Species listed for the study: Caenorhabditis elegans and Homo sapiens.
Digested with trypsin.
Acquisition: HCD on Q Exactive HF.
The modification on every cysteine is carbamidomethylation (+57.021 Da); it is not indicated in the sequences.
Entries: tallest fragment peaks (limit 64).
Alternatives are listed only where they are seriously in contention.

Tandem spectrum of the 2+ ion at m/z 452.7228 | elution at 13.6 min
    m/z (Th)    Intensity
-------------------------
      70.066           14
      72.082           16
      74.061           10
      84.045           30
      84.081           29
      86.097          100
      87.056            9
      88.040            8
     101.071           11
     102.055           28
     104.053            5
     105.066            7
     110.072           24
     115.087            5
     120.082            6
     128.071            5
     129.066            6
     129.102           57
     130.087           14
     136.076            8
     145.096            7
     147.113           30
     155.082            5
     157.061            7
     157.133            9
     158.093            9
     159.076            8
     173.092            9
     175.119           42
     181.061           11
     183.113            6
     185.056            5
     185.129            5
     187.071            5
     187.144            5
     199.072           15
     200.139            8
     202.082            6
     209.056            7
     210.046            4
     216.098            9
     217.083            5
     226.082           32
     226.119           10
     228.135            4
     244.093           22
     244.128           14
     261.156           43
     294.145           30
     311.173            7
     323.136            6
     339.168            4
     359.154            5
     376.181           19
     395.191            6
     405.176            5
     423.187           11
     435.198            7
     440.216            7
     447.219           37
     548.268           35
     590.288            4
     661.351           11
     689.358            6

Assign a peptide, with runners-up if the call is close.
ENLTADNK - confident, 99%

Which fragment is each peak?
y1: 147.113
y2: 261.156
y3: 376.181
y4: 447.219
y5: 548.268
y6: 661.351
b2: 244.093
y1-H2O: 129.102
y1-NH3: 130.087
y2-NH3: 244.128
y3-NH3: 359.154
b2-H2O: 226.082
b3-H2O: 339.168
b4-H2O: 440.216
a1: 102.055
a2: 216.098
int(TA-CO): 145.096
int(TA-H2O): 155.082
int(AD-CO): 159.076
int(TA): 173.092
int(AD): 187.071
int(NL-CO): 200.139
int(NL): 228.135
imm. T: 74.061
imm. E-H2O: 84.045
imm. K-NH3: 84.081
imm. L/I: 86.097
imm. N: 87.056
imm. D: 88.040

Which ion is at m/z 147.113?
The peak at m/z 147.113 is y1: the last residue (K), charge 1+.

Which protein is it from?
ATP-dependent 6-phosphofructokinase 1 (pfk-1.1, Q9TZL8, Caenorhabditis elegans), residues 728 to 735.

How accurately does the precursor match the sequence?
Compared with the calculated m/z (452.7222), the error amounts to +1.4 ppm.

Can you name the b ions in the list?
b2.